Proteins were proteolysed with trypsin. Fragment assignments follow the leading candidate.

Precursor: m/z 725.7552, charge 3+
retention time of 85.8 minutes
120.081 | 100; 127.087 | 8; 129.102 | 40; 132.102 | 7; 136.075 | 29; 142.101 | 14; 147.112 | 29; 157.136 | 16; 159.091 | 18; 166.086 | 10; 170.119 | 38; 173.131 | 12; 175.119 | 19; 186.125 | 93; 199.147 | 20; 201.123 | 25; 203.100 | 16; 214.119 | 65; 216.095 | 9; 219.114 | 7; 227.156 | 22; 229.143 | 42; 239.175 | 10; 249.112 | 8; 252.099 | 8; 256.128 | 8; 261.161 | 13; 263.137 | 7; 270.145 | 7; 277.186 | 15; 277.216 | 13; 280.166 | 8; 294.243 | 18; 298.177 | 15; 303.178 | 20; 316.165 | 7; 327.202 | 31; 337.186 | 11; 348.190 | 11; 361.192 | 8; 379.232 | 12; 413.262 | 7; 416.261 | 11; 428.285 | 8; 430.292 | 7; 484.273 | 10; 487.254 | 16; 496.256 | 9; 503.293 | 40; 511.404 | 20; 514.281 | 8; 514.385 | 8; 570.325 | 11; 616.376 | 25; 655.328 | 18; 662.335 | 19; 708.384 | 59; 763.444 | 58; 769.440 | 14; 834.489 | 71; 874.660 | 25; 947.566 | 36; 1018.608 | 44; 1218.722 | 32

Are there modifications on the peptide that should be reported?
No, none.

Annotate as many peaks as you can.
mz,ion
175.119,y(1) +R
303.178,y(3) +GA
416.261,y(4) +L
503.293,y(5) +S
616.376,y(6) +L
763.444,y(7) +F
834.489,y(8) +A
947.566,y(9) +L
1018.608,y(10) +A
1218.722,y(12) +SI
214.119,b(2) +NV
327.202,b(3) +I
186.125,a(2)
201.123,int(LS)
219.114,int(AF)
261.161,int(IF)
280.166,int(SPL-H2O)
298.177,int(SPL)
348.190,int(IFS)
484.273,int(PLSVS)
120.081,immonium F

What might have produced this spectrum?
NVIFSPLSVSIALAFLSLGAR, 0.99

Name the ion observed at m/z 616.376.
The ion observed at m/z 616.376 is y(6). It represents the last 6 residues (LSLGAR), charge 1+.